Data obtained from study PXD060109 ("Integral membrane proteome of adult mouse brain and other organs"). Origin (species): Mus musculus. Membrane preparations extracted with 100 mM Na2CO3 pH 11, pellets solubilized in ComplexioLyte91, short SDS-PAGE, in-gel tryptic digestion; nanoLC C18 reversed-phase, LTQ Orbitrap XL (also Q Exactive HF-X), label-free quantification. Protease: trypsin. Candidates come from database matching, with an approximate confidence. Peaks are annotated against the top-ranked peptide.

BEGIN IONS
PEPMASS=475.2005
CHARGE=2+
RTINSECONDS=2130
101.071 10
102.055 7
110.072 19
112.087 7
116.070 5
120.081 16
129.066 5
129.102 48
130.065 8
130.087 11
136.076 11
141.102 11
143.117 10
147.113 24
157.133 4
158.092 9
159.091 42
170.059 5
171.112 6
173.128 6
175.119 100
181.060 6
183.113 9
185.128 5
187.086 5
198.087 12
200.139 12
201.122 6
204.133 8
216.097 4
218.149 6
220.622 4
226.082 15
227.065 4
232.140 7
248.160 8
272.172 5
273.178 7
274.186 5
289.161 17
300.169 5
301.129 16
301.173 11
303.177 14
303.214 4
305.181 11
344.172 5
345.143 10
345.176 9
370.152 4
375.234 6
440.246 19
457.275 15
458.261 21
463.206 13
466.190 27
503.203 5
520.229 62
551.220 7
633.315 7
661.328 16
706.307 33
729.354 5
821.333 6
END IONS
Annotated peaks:
175.119	y1
303.177	y2
463.206	y3
520.229	y4
706.307	y5
821.333	y6
158.092	y1-NH3
503.203	y4-NH3
345.143	y5-NH3^2
226.082	b2-H2O
227.065	b2-NH3
101.071	a1
216.097	a2
466.190	precursor-H2O^2
112.087	imm R-NH3
159.091	imm W
Match: QDWGC[Carbamidomethyl]QR 99%
PTMs: carbamidomethylation on C5
Error: -0.8 ppm
Explained intensity: 43%
Observed mass: 948.386 Da